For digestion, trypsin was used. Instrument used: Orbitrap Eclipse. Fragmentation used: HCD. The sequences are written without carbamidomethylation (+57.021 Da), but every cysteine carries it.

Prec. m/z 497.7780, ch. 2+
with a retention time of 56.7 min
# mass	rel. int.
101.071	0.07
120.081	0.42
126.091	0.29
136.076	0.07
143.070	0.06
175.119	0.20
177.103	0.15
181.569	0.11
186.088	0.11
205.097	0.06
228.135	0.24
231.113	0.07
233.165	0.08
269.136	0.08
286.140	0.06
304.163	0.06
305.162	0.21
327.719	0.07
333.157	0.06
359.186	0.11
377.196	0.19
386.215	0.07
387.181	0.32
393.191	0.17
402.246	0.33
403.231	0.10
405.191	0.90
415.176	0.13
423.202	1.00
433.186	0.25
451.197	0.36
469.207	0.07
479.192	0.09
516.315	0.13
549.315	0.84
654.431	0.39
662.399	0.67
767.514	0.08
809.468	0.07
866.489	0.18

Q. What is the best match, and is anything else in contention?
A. GAGFLFGK(+42.01)R (very high)

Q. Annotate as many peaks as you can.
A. y_4+ 549.315, y_5+ 662.399, F immonium 120.081, y_3+ 402.246, K(ac)-NH3 immonium 126.091, a_4+ 305.162, y_1+ 175.119, y_7+ 866.489, b_3+ 186.088, a_2+ 101.071, y_6+ 809.468, b_4+ 333.157

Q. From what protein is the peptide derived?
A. Serine/threonine-protein phosphatase 4 catalytic subunit (PPH3, P32345), residues 209 to 217.

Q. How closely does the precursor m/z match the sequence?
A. Calculation gives m/z 497.7771, hence an error of +1.9 ppm.

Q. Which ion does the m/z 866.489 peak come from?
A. m/z 866.489: y_7+, the last 7 residues (GFLFGKR), charge 1+.